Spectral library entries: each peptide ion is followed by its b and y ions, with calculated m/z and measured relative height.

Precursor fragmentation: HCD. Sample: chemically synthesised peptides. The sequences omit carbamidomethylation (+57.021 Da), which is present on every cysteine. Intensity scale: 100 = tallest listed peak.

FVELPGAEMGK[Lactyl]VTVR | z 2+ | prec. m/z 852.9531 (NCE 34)
175.119=5.4 <y1>
247.144=40.1 <b2>
274.187=1.4 <y2>
375.235=3.5 <y3>
376.187=33.8 <b3>
474.303=2.9 <y4>
489.271=1.9 <b4>
608.821=13.7 <y11++>
665.363=1.3 <y12++>
674.420=1.7 <y5>
714.382=0.2 <b7>
731.441=9.7 <y6>
862.482=11.5 <y7>
991.524=8.8 <y8>
1062.561=5.7 <y9>
1119.583=15.2 <y10>
1216.635=100.0 <y11>
1329.719=4.8 <y12>
1458.762=4.7 <y13>

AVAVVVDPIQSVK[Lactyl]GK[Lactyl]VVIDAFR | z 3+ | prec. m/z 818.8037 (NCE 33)
171.113=39.4 <b2>
175.119=22.5 <y1>
242.150=69.7 <b3>
322.187=8.7 <y2>
341.218=64.7 <b4>
393.224=33.7 <y3>
410.240=2.0 <y7++>
440.287=35.2 <b5>
508.251=24.9 <y4>
510.298=1.8 <y8++>
539.355=9.0 <b6>
621.336=30.4 <y5>
638.867=5.9 <y10++>
654.382=8.0 <b7>
720.404=57.8 <y6>
751.435=1.7 <b8>
795.946=2.3 <y13++>
818.469=13.0 <b15++>
819.472=58.5 <y7>
864.519=2.7 <b9>
901.015=4.7 <y15++>
992.578=1.7 <b10>
1019.588=17.7 <y8>
1076.610=100.0 <y9>
1079.609=4.0 <b11>
1178.678=2.0 <b12>
1276.726=62.8 <y10>
1375.794=11.7 <y11>
1462.826=27.9 <y12>
1590.885=10.7 <y13>
1703.969=1.7 <y14>
1801.022=2.0 <y15>

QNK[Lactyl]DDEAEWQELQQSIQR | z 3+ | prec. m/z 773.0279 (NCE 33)
175.119=74.0 <y1>
303.178=28.4 <y2>
416.262=26.9 <y3>
436.751=13.2 <y7++>
503.294=47.7 <y4>
631.352=74.0 <y5>
759.411=100.0 <y6>
802.321=20.9 <b6>
872.495=65.5 <y7>
873.358=22.7 <b7>
1001.537=72.7 <y8>
1002.401=58.5 <b8>
1129.596=31.6 <y9>

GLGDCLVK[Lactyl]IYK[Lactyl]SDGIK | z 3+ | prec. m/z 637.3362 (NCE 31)
147.113=100.0 <y1>
159.113=0.5 <y3++>
171.113=6.5 <b2>
228.134=16.1 <b3>
260.197=1.7 <y2>
317.218=4.8 <y3>
343.161=1.8 <b4>
441.732=2.3 <y7++>
498.274=2.7 <y8++>
503.192=1.4 <b5>
519.277=7.4 <y5>
719.393=11.3 <y6>
870.448=0.2 <y14++>
882.457=14.7 <y7>
926.990=1.4 <y15++>
995.541=10.9 <y8>
1195.657=6.9 <y9>
1294.725=3.8 <y10>

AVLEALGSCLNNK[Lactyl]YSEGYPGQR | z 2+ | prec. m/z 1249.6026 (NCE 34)
171.113=13.8 <b2>
175.119=16.1 <y1>
284.197=9.2 <b3>
303.178=2.0 <y2>
360.199=3.3 <y3>
413.239=10.3 <b4>
457.252=100.0 <y4>
484.277=18.0 <b5>
597.361=5.2 <b6>
620.315=9.0 <y5>
654.382=3.5 <b7>
677.337=33.4 <y6>
741.414=2.1 <b8>
806.379=10.0 <y7>
893.411=32.8 <y8>
922.915=13.0 <y15++>
1056.474=27.9 <y9>
1256.591=12.9 <y10>
1370.634=14.4 <y11>
1484.676=17.2 <y12>
1597.760=8.3 <y13>
1901.845=8.2 <y16>

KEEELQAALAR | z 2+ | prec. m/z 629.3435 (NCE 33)
175.119=14.0 <y1>
246.156=7.3 <y2>
258.145=10.5 <b2>
359.240=6.6 <y3>
379.190=0.8 <b6++>
387.187=6.2 <b3>
414.709=0.9 <b7++>
430.277=13.1 <y4>
450.227=0.6 <b8++>
501.314=31.5 <y5>
516.230=4.3 <b4>
742.457=43.0 <y7>
757.373=3.4 <b6>
828.410=3.5 <b7>
871.500=38.9 <y8>
899.447=5.9 <b8>
1000.542=100.0 <y9>
1012.531=2.6 <b9>
1083.568=2.2 <b10>
1129.585=94.4 <y10>

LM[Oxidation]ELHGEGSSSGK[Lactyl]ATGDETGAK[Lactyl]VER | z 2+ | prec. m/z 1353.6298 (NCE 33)
175.119=44.1 <y1>
261.127=18.3 <b2>
304.162=16.0 <y2>
390.169=34.1 <b3>
403.230=18.8 <y3>
603.346=13.8 <y4>
640.312=29.9 <b5>
731.405=32.7 <y6>
826.376=18.6 <b7>
832.452=21.3 <y7>
961.495=69.4 <y8>
1102.507=100.0 <y21++>
1133.543=55.8 <y10>
1159.049=27.3 <y22++>
1223.570=13.7 <y23++>
1234.591=30.2 <y11>
1305.628=84.6 <y12>
1562.766=30.7 <y14>
1649.798=22.1 <y15>
1736.830=18.3 <y16>
1880.883=40.9 <y18>

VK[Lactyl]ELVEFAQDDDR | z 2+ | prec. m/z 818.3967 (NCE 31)
175.119=41.4 <y1>
290.146=20.6 <y2>
300.192=100.0 <b2>
405.173=14.0 <y3>
429.234=83.4 <b3>
459.253=25.9 <b7++>
520.200=14.0 <y4>
542.318=25.7 <b4>
616.314=3.5 <b10++>
641.387=8.9 <b5>
648.258=11.0 <y5>
719.295=17.7 <y6>
768.862=1.5 <y12++>
866.364=30.9 <y7>
917.498=2.4 <b7>
995.406=60.9 <y8>
1094.475=40.6 <y9>
1207.559=41.2 <y10>
1336.602=54.3 <y11>
1536.718=2.6 <y12>

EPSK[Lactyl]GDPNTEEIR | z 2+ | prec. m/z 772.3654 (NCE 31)
175.119=82.5 <y1>
227.103=5.3 <b2>
288.203=10.7 <y2>
417.246=11.8 <y3>
429.719=0.4 <y7++>
487.233=1.8 <y8++>
514.251=2.4 <b4>
546.288=5.6 <y4>
615.802=6.0 <y10++>
647.336=7.0 <y5>
659.318=3.3 <y11++>
685.310=0.4 <b12++>
686.299=3.7 <b6>
707.844=5.4 <y12++>
761.379=5.2 <y6>
858.432=100.0 <y7>
897.395=0.6 <b8>
973.458=9.0 <y8>
1030.480=44.5 <y9>
1127.485=1.3 <b10>
1230.596=3.3 <y10>
1256.528=0.3 <b11>
1317.628=5.3 <y11>

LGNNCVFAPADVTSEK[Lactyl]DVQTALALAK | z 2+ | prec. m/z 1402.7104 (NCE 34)
147.113=25.1 <y1>
171.113=13.0 <b2>
218.150=48.2 <y2>
285.156=23.0 <b3>
331.234=49.9 <y3>
399.199=71.5 <b4>
402.271=76.3 <y4>
515.355=40.2 <y5>
586.392=49.8 <y6>
687.440=49.5 <y7>
815.499=55.2 <y8>
914.567=38.9 <y9>
1029.594=34.1 <y10>
1229.710=32.3 <y11>
1358.753=15.7 <y12>
1445.785=20.4 <y13>
1546.832=20.0 <y14>
1929.017=100.0 <y18>

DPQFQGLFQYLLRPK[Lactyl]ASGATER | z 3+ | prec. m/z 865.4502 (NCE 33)
175.119=32.5 <y1>
213.087=8.4 <b2>
341.146=30.8 <b3>
488.214=9.1 <b4>
616.273=8.4 <b5>
767.423=13.0 <y13++>
831.452=20.7 <y14++>
904.986=37.4 <y15++>
961.528=13.3 <y16++>
988.506=8.3 <y9>
990.039=100.0 <y17++>
1054.068=77.2 <y18++>
1127.603=84.7 <y19++>
1191.632=29.2 <y20++>

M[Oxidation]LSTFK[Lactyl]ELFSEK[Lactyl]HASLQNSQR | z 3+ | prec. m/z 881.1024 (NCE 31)
175.119=47.8 <y1>
261.127=100.0 <b2>
303.178=7.4 <y2>
348.159=52.7 <b3>
390.210=9.9 <y3>
504.252=14.7 <y4>
520.765=22.7 <y9++>
593.297=16.7 <b9++>
596.275=25.7 <b5>
620.823=1.2 <y10++>
632.311=32.1 <y5>
685.345=12.0 <y11++>
728.861=16.1 <y12++>
745.395=33.1 <y6>
796.391=8.1 <b6>
801.392=9.3 <b12++>
802.395=32.6 <y13++>
832.427=45.8 <y7>
858.937=33.7 <y14++>
903.464=57.0 <y8>
923.458=48.6 <y15++>
925.434=3.9 <b7>
1005.498=12.4 <b16++>
1023.516=58.8 <y16++>
1038.518=0.6 <b8>
1040.523=39.5 <y9>
1069.527=15.9 <b17++>
1097.050=23.3 <y17++>
1147.574=26.0 <y18++>
1185.586=0.6 <b9>
1191.090=71.3 <y19++>
1240.639=19.0 <y10>
1247.632=0.8 <y20++>
1272.618=2.3 <b10>
1369.682=8.7 <y11>
1456.714=13.8 <y12>
1603.782=7.7 <y13>
1716.866=6.9 <y14>

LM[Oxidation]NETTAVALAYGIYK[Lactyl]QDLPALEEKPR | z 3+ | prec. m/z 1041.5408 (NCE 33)
175.119=7.1 <y1>
261.127=25.8 <b2>
272.172=20.4 <y2>
375.170=11.4 <b3>
400.267=12.5 <y3>
470.267=8.8 <y8++>
504.212=9.6 <b4>
526.809=2.7 <y9++>
529.309=16.0 <y4>
605.260=1.9 <b5>
658.352=16.5 <y5>
748.409=4.6 <y12++>
771.436=10.1 <y6>
777.345=3.9 <b7>
829.941=6.0 <y13++>
842.473=9.7 <y7>
876.413=3.8 <b8>
886.483=2.3 <y14++>
914.994=3.8 <y15++>
939.526=100.0 <y8>
947.450=6.5 <b9>
996.525=5.8 <y16++>
1032.044=5.6 <y17++>
1052.610=41.6 <y9>
1060.534=2.1 <b10>
1088.586=3.8 <y18++>
1124.105=7.1 <y19++>
1131.571=2.8 <b11>
1167.637=33.1 <y10>
1173.639=3.9 <y20++>
1209.157=3.4 <y21++>
1259.681=3.3 <y22++>
1295.695=35.3 <y11>
1310.205=2.9 <y23++>
1351.656=1.4 <b13>
1431.748=1.6 <y25++>
1495.812=24.9 <y12>
1658.875=28.7 <y13>
1771.959=3.9 <y14>
1828.980=16.7 <y15>
1992.044=7.8 <y16>

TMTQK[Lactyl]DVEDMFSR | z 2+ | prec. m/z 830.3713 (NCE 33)
175.119=16.1 <y1>
233.095=33.9 <b2>
262.151=13.3 <y2>
334.143=7.4 <b3>
409.219=13.3 <y3>
462.202=1.6 <b4>
540.260=42.5 <y4>
599.774=3.2 <y9++>
655.287=34.0 <y5>
662.318=3.1 <b5>
663.803=1.5 <y10++>
777.345=2.7 <b6>
784.329=42.7 <y6>
883.398=49.6 <y7>
998.425=100.0 <y8>
1198.541=83.5 <y9>
1326.599=20.6 <y10>
1427.647=31.0 <y11>